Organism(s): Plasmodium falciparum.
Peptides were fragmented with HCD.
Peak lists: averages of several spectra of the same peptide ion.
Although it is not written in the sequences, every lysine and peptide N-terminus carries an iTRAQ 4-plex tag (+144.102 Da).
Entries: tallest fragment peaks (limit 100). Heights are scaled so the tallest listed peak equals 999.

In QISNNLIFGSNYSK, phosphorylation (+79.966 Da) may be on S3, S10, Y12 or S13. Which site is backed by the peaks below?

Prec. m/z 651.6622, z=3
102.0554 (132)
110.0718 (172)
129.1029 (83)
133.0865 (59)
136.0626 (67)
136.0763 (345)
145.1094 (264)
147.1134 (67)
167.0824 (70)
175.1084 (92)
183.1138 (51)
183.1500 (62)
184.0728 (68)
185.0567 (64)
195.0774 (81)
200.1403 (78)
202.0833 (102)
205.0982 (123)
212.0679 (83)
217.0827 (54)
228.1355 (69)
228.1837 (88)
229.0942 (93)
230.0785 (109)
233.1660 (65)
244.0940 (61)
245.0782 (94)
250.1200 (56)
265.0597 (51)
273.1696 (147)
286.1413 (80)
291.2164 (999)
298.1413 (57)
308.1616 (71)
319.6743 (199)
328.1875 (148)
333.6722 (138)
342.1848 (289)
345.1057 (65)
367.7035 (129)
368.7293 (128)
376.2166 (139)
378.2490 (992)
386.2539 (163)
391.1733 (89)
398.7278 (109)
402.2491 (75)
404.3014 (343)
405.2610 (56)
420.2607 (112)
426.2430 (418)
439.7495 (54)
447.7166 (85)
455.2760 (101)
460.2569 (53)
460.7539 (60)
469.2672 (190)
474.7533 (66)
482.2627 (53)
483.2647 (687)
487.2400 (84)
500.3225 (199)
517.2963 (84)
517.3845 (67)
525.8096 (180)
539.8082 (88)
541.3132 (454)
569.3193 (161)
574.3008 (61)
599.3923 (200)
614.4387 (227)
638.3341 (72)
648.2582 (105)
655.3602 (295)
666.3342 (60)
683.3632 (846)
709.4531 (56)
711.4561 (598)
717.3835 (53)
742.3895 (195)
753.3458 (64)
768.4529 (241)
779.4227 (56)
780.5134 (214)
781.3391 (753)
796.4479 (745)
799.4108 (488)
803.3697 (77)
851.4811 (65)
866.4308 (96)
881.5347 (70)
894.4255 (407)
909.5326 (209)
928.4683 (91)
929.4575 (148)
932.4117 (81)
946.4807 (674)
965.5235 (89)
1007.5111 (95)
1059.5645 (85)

The site turns out to be S3: QIS[+79.9663]NNLIFGSNYSK. When tested against b5+ at 781.3391, y6+ at 799.4108 and y7+ at 946.4807, the placement at S3 holds and the placement at S10 does not. The evidence from b5+ at 781.3391, y6+ at 799.4108 and y7+ at 946.4807 fits S3 and not Y12. Localization to S3 is in line with y2+ at 378.2490, b5+ at 781.3391 and y7+ at 946.4807; localization to S13 is not.

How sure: confident, 99%
Annotated peaks:
mz,ion
291.2164,y1+ +K
378.2490,y2+ +S
541.3132,y3+ +Y
655.3602,y4+ +N
742.3895,y5+ +S
799.4108,y6+ +G
946.4807,y7+ +F
1059.5645,y8+ +I
273.1696,b1+ +Q
386.2539,b2+ +I
781.3391,b5+ +S[+79.9663]NN
894.4255,b6+ +L
1007.5111,b7+ +I
638.3341,y4-NH3+
928.4683,y7-H2O+
929.4575,y7-NH3+
455.2760,b3-H3PO4+
569.3193,b4-H3PO4+
683.3632,b5-H3PO4+
796.4479,b6-H3PO4+
909.5326,b7-H3PO4+
753.3458,a5+
866.4308,a6+
184.0728,int. SN-H2O
200.1403,int. NL-CO
202.0833,int. SN
205.0982,int. FG
228.1355,int. NL
229.0942,int. NN
342.1848,int. NNL
136.0763,imm(Y)
145.1094,tag ion